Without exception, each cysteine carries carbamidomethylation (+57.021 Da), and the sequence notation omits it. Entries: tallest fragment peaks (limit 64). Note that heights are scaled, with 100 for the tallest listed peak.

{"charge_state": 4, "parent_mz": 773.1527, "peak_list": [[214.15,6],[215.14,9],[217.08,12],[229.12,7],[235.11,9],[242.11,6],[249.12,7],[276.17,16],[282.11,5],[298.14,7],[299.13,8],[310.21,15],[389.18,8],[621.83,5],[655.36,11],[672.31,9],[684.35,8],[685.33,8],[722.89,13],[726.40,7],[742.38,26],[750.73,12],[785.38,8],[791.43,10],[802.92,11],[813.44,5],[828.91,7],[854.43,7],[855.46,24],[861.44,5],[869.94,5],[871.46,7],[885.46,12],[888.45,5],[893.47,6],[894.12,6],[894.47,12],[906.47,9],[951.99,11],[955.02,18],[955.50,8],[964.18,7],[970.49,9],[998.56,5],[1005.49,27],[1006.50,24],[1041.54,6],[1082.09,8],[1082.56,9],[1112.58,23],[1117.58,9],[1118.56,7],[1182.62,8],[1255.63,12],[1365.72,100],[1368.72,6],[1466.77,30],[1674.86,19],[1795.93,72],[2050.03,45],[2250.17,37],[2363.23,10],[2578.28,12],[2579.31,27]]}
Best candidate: NSPLVSELSLFDIAHTPGVAADLSHIETR (confidence 0.99)
Modifications: none | Molecular formula: C136H217N37O45 | Error: -0.4 ppm | Intensity explained: 56% | Cleavages seen: 19 of 28 | Observed mass: 3088.582 Da | Order taken from the database: N1-S2, S6-E7, S9-L10, A14-H15, P17-V19, H25-E27, T28-R29
Ions assigned:
- 217.08: SE internal
- 229.12: DI internal
- 276.17: y2
- 282.11: b3-NH3
- 299.13: b3
- 310.21: PLV internal
- 655.36: y5
- 722.89: y27++++
- 742.38: y6
- 750.73: y21+++
- 854.43: b16-NH3++
- 855.46: y7
- 885.46: y17-H2O++
- 893.47: y25+++
- 894.47: y17++
- 951.99: y18++
- 970.49: y8
- 1041.54: y9
- 1112.58: y10
- 1365.72: y13
- 1466.77: y14
- 1674.86: y16
- 2050.03: y19
- 2250.17: y21
- 2363.23: y22
- 2579.31: y24

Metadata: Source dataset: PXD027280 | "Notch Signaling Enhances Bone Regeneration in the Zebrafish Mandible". Organism of origin: Danio rerio. Experimental condition: material: regenerating mandible tissue. Proteolysis was carried out with trypsin. These spectra were measured on Q Exactive HF. Fragment m/z values are singly charged equivalents where a charge could be assigned, and as recorded otherwise.